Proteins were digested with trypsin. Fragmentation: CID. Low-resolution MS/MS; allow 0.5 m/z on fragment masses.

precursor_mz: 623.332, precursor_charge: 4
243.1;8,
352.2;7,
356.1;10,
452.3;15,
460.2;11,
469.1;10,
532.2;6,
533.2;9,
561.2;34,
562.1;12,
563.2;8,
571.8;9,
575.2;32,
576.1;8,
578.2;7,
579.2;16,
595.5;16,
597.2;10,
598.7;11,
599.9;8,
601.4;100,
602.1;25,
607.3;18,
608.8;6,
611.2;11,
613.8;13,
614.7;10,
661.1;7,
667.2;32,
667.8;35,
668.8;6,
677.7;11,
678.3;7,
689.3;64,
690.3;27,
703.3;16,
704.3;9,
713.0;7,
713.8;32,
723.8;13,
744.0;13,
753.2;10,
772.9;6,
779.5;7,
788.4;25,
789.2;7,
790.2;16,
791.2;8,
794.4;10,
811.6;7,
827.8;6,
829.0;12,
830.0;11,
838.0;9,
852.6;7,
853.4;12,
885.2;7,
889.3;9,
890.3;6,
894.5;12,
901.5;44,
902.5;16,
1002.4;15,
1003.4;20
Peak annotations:
ion	m/z
y6++	352.2
y8++	452.3
y4	460.2
b5	561.2
b5 isotope	562.1
y5	575.2
y5 isotope	576.1
b10++	579.2
y16+++	601.4
y12++	667.8
b12++	678.3
b6	689.3
b6 isotope	690.3
y6	703.3
y6 isotope	704.3
y13++	723.8
y14-H2O++	779.5
y14++	788.4
b14++	794.4
b15-H2O++	829.0
b15++	838.0
y15++	853.4
b16++	894.5
y16++	901.5
Putative peptide: RYAGLKPEELPTCESLKDTIAR
Estimated confidence: confident, 99%
Mods: none
Monoisotopic mass: 2489.2948 Da
Intensity explained: 54%
Order not shown by the fragments: R1-L5, P11-T12, C13-E14, T19-R22